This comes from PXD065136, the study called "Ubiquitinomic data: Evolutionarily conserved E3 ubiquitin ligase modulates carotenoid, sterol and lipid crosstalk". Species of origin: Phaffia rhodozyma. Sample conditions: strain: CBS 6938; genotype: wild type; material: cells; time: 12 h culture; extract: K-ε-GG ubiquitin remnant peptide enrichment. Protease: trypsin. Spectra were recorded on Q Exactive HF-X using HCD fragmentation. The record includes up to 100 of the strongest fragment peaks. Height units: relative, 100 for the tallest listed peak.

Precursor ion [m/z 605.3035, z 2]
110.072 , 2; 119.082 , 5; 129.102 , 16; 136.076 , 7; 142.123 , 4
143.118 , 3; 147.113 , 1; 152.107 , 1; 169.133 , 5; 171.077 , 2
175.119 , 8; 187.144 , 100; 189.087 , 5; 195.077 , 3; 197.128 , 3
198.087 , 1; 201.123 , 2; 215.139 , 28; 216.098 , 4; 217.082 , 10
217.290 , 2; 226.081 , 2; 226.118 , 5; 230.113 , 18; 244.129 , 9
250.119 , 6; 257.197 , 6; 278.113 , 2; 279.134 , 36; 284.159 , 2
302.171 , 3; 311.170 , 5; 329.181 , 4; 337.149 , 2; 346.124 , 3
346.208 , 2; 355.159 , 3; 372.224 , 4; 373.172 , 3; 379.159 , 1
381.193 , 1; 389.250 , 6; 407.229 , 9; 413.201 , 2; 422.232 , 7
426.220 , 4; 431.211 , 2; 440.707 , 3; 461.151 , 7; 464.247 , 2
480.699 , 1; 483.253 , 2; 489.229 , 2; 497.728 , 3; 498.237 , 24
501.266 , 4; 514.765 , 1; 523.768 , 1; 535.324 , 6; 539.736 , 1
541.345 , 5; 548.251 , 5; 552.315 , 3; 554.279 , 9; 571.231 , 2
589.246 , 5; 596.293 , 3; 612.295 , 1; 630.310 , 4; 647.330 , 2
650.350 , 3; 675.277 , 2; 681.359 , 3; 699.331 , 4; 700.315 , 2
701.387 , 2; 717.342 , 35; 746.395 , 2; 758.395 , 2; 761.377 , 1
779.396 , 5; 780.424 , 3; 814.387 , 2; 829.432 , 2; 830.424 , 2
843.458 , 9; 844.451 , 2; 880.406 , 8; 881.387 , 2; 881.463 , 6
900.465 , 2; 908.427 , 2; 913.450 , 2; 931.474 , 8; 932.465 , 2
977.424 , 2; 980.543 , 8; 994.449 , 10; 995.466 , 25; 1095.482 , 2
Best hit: TLSEEDKKPY (confident)
Precursor error: -0.0 ppm
Share of listed intensity explained: 54%
Bond coverage: 8 of 9
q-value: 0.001
Species: Phaffia rhodozyma
Neutral mass: 1208.592 Da
Termini: one end was not made by the enzyme
Residues whose order the peaks leave open: T1-L2
Ion assignments: 136.076 -> imm(Y) | 187.144 -> a2 | 189.087 -> int SE-28 | 197.128 -> b2-18 | 201.123 -> int LS | 215.139 -> b2 | 217.082 -> int SE | 244.129 -> int DK | 257.197 -> int KK | 279.134 -> y2 | 284.159 -> b3-18 | 302.171 -> b3 | 346.124 -> int SEE | 355.159 -> int EDK-18 | 372.224 -> int DKK | 373.172 -> int EDK | 381.193 -> y6-18^2 | 407.229 -> y3 | 413.201 -> b4-18 | 431.211 -> b4 | 461.151 -> int SEED | 489.229 -> y8-18^2 | 498.237 -> y8^2 | 501.266 -> int EDKK | 514.765 -> b9^2 | 535.324 -> y4 | 596.293 -> precursor-18^2 | 650.350 -> y5 | 675.277 -> b6 | 761.377 -> y6-18 | 779.396 -> y6 | 908.427 -> y7 | 931.474 -> b8 | 995.466 -> y8